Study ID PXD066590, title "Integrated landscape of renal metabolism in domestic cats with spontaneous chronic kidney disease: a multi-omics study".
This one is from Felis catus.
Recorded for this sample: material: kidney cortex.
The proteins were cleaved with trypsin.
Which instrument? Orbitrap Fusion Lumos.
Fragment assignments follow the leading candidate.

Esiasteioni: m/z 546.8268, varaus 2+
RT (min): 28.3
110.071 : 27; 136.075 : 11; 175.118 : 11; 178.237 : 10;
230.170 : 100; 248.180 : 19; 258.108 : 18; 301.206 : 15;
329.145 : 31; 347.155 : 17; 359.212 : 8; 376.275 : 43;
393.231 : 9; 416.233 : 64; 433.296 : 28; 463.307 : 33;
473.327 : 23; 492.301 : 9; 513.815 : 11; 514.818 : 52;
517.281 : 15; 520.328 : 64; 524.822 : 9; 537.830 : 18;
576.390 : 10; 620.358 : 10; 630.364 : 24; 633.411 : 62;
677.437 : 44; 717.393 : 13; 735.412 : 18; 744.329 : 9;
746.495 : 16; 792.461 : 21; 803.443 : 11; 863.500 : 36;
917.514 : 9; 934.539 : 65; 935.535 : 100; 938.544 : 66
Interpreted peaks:
376.28	y1
433.30	y2
520.33	y3
633.41	y4
746.50	y5
347.16	b4
258.11	b3-18
329.15	b4-18
230.17	tag ion
Candidate peptides: {"SSTAIISGK(tmt)": 0.99}
Elemental formula: C44[13C]4H86N11[15N]O16
Theoretical neutral mass: 1091.6389 Da
Mass error: +0.1 ppm
Bonds covered: 5 of 8
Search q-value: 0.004
Protein: EGF-like domain-containing protein (LRP2, A0ABI8A380)
Location: 2458-2466
Taxon: Felis catus